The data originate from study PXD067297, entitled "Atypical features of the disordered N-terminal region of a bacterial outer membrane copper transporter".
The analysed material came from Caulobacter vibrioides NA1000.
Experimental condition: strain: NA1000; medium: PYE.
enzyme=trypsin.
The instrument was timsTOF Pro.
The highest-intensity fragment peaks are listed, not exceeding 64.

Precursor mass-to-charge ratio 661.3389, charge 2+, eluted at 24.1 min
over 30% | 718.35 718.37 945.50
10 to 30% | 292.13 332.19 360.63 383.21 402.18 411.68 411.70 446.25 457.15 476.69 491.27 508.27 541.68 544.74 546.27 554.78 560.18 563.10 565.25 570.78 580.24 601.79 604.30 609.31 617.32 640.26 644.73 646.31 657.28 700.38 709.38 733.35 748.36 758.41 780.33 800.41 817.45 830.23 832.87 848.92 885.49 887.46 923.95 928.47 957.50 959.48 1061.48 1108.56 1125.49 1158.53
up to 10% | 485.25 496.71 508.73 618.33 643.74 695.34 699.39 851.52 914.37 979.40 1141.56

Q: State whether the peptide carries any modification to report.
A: No reportable modification.

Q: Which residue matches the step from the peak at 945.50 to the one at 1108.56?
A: The gap amounts to 163.06; the matching residue is tyrosine (Y) at residue mass 163.06.

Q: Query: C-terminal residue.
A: K (lysine).

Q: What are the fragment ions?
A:
  332.19 y4
  546.27 y11-NH3++
  554.78 y11++
  604.30 b5
  617.32 y7
  718.37 y8
  800.41 y9-NH3
  817.45 y9
  928.47 y10-NH3
  945.50 y10
  1108.56 y11
  1158.53 b12-NH3

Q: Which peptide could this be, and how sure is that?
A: NVYQVTAVDGAGK, firm, 99%

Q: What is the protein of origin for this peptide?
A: M61 glycyl aminopeptidase (CCNA_02622, A0A0H3CCL1), residues 78 to 90.

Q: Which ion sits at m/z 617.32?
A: Assignment for m/z 617.32: y7, i.e. the last 7 residues (AVDGAGK), charge 1+.